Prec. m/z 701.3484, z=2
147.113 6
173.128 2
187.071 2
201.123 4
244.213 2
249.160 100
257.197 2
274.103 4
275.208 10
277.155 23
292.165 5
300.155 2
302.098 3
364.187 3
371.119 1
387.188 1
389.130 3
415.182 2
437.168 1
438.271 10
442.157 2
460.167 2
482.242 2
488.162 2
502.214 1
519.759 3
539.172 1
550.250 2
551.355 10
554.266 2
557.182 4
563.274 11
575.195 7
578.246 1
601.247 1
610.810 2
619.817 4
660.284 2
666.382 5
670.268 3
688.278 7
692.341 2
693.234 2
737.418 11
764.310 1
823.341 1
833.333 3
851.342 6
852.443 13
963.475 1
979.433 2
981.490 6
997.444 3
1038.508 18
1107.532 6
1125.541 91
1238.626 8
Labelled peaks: 147.113 (y1); 275.208 (y2); 438.271 (y3); 551.355 (y4); 666.382 (y5); 737.418 (y6); 852.443 (y7); 981.490 (y8); 1038.508 (y9); 519.759 (y9^2); 1125.541 (y10); 563.274 (y10^2); 1238.626 (y11); 619.817 (y11^2); 277.155 (b2); 364.187 (b3); 550.250 (b5); 851.342 (b8); 257.197 (y2-H2O); 963.475 (y8-H2O); 482.242 (y8-H2O^2); 1107.532 (y10-H2O); 554.266 (y10-H2O^2); 610.810 (y11-H2O^2); 833.333 (b8-H2O); 249.160 (a2); 823.341 (a8); 692.341 (prec-H2O^2); 173.128 (int(LS-CO)); 187.071 (int(GE)); 201.123 (int(LS)); 274.103 (int(SGE)); 292.165 (int(YK)); 300.155 (int(ADL)); 302.098 (int(GED)); 387.188 (int(LSGE)); 389.130 (int(SGED)); 415.182 (int(DADL))
Rank 1: YLSGEDADLYKK (prob. 0.99)
Mods: none; Elemental formula: C63H96N14O22; Theoretical neutral mass: 1400.6824 Da; Bond coverage: 11 of 11; Protein: 60S ribosomal protein L5, putative (EHI_006860, C4LU56); Location: 206-217; Measured neutral mass: 1400.682 Da; Residues the ladder does not order: none

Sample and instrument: Sampled organism(s): Entamoeba histolytica HM-1:IMSS. The proteins had been digested by trypsin. Mass spectrometer used: Orbitrap Fusion Lumos.